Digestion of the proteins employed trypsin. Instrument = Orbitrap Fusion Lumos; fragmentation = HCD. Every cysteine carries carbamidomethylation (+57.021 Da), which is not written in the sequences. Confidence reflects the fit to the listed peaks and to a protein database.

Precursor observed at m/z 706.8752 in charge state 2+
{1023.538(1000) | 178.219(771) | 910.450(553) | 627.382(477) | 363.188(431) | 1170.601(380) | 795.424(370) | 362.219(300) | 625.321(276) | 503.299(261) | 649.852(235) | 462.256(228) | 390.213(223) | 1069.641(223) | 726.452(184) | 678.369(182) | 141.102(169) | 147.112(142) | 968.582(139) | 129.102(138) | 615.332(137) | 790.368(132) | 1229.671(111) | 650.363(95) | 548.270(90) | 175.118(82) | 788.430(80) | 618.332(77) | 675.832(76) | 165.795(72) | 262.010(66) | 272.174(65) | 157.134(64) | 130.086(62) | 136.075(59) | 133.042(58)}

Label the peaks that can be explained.
147.112 = y1 +K; 363.188 = y3 +SE; 462.256 = y4 +V; 625.321 = y5 +Y; 795.424 = y7 +GI; 910.450 = y8 +D; 1023.538 = y9 +L; 1170.601 = y10 +F; 390.213 = b2 +K[GG]F; 503.299 = b3 +L; 618.332 = b4 +D; 788.430 = b6 +GI; 129.102 = y1-H2O; 130.086 = y1-NH3; 362.219 = a2; 136.075 = imm(Y)

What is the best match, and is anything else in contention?
K[GG]FLDGIYVSEK
Chance of being right: 99%

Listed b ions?
b2, b3, b4 and b6.

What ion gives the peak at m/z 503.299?
Peak at m/z 503.299, assigned b3: the first 3 residues (KFL), charge 1+.